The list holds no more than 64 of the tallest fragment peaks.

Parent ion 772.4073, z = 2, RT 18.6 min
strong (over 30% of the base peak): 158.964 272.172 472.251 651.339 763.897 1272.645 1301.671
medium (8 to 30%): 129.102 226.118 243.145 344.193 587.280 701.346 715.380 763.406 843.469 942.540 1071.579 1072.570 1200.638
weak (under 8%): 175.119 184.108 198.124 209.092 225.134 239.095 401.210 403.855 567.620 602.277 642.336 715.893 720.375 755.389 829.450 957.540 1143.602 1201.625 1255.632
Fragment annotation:
272.172 y2
763.897 parent-NH3(2+)
651.339 y11(2+)
472.251 y4
1272.645 b11
1301.671 y11
843.469 y7
715.380 y6
1072.570 b9
763.406 parent-H2O(2+)
942.540 y8
243.145 b2
587.280 y5
226.118 b2-NH3
1071.579 y9
344.193 b3
701.346 b6
1143.602 b10
957.540 b8
642.336 y11-H2O(2+)
829.450 b7
602.277 b5
175.119 y1
225.134 b2-H2O
401.210 y3
Proposed peptide: NKTEEVKKDAEPR (0.99)
Monoisotopic mass: 1542.8002 Da
Error: -0.1 ppm
Bond coverage: 11 of 12
Observed mass: 1542.800 Da

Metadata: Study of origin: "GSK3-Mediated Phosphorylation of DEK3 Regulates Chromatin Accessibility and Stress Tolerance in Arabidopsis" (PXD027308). The sample originates from Arabidopsis thaliana. The sample was digested using trypsin. Mass spectrometer: Q Exactive. Fragmentation method: HCD.